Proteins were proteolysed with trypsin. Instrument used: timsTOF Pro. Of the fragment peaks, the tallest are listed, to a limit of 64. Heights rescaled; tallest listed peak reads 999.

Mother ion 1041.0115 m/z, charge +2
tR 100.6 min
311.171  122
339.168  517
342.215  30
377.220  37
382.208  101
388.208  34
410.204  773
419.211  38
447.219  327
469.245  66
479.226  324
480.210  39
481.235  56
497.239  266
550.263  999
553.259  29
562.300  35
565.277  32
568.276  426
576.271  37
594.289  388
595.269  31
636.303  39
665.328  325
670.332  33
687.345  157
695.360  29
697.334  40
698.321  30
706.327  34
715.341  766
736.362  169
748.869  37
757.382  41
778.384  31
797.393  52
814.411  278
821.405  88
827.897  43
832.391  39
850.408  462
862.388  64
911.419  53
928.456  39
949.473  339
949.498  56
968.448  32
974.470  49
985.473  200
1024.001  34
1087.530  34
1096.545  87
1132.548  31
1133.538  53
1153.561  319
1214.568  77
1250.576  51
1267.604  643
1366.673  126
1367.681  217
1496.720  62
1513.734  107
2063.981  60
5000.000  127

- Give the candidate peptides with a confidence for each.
  [-17.0265]-QNLASAFVNGFVNAAFGQDK
Match confidence: 99%
Other possibilities: n/a

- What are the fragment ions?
  311.171 (a3), 339.168 (b3), 382.208 (a4), 410.204 (b4), 447.219 (y4), 469.245 (a5), 479.226 (b5-H2O), 480.210 (b5-NH3), 497.239 (b5), 550.263 (b6-H2O), 568.276 (b6), 576.271 (y5-H2O), 594.289 (y5), 665.328 (y6), 687.345 (a7), 697.334 (b7-H2O), 698.321 (b7-NH3), 715.341 (b7), 736.362 (y7), 748.869 (y14-NH3++), 757.382 (y14++), 797.393 (b8-NH3), 814.411 (b8), 827.897 (y16-NH3++), 832.391 (y8-H2O), 850.408 (y8), 911.419 (b9-NH3), 928.456 (b9), 949.473 (y9), 968.448 (b10-NH3), 985.473 (b10), 1096.545 (y10), 1132.548 (b11), 1153.561 (y11), 1214.568 (b12-NH3), 1250.576 (y12-NH3), 1267.604 (y12), 1366.673 (y13), 1496.720 (y14-NH3), 1513.734 (y14)

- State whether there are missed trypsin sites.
  Missed sites: 0.

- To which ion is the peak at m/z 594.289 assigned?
  You are looking at y5 at m/z 594.289, which corresponds to the last 5 residues (FGQDK), charge 1+.

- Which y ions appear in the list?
  y4, y5, y6, y7, y8, y9, y10, y11, y12, y13 and y14.